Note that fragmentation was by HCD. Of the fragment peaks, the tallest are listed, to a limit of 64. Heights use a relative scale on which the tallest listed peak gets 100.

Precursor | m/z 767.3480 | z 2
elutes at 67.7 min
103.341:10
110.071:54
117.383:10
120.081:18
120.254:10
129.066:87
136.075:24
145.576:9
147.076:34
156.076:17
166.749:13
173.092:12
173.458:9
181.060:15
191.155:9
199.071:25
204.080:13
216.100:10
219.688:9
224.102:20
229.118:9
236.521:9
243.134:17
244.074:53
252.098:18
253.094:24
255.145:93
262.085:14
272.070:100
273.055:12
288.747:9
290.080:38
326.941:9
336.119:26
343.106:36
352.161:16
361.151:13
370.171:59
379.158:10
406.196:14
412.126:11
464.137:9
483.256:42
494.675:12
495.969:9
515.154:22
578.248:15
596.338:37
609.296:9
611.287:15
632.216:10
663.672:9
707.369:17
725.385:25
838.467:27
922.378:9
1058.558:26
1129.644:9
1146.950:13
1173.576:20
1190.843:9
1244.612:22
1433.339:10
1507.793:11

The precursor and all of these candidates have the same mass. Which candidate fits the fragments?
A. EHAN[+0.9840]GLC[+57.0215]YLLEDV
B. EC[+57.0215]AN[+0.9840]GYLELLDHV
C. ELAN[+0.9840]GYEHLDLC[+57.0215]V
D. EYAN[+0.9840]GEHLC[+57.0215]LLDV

B. b and y ions that find a matching peak: 0 for A, 10 for B, 1 for C and 0 for D.

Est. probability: 99%
Peak annotations:
| m/z | ion |
|---|---|
| 272.07 | b2-H2O |
| 255.15 | y2 |
| 370.17 | y3 |
| 110.07 | imm. H |
| 483.26 | y4 |
| 290.08 | b2 |
| 596.34 | y5 |
| 343.11 | b3-H2O |
| 838.47 | y7 |
| 1058.56 | y9 |
| 336.12 | internal N[+0.9840]GY |
| 725.39 | y6 |
| 136.08 | imm. Y |
| 253.09 | internal DH |
| 1244.61 | y11 |
| 515.15 | b5-H2O |
| 1173.58 | y10 |
| 243.13 | internal LE |
| 707.37 | y6-H2O |
| 352.16 | y3-H2O |
| 262.09 | a2 |
| 406.20 | internal YLE |
| 229.12 | internal LD |